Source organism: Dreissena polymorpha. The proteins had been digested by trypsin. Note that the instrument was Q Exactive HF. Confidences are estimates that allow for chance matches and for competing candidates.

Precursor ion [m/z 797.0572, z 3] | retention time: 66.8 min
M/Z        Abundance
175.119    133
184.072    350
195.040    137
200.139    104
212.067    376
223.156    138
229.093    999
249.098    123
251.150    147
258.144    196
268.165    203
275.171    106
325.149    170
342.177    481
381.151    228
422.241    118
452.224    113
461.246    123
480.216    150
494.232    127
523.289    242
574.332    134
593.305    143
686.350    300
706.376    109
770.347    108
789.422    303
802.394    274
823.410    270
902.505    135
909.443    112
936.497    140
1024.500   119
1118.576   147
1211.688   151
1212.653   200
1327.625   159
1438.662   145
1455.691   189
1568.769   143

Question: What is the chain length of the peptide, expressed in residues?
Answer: It has 19 residues.

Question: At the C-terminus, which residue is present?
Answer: That is lysine (K).

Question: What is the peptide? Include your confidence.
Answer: NNLVDQHIQDFELHYTFQK (confidence 99%)

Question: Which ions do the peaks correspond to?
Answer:
b2-NH3 212.07
internal-HI-CO 223.16
b2 229.09
internal-HI 251.15
y2-NH3 258.14
y2 275.17
b3-NH3 325.15
b3 342.18
internal-DQH 381.15
y3 422.24
internal-DQHI 494.23
y4 523.29
y5 686.35
y6 823.41
y7 936.50
y16++ 1024.50
y10 1327.63
y11-NH3 1438.66
y11 1455.69
y12 1568.77

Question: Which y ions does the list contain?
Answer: y2, y3, y4, y5, y6, y7, y10, y11, y12 and y16.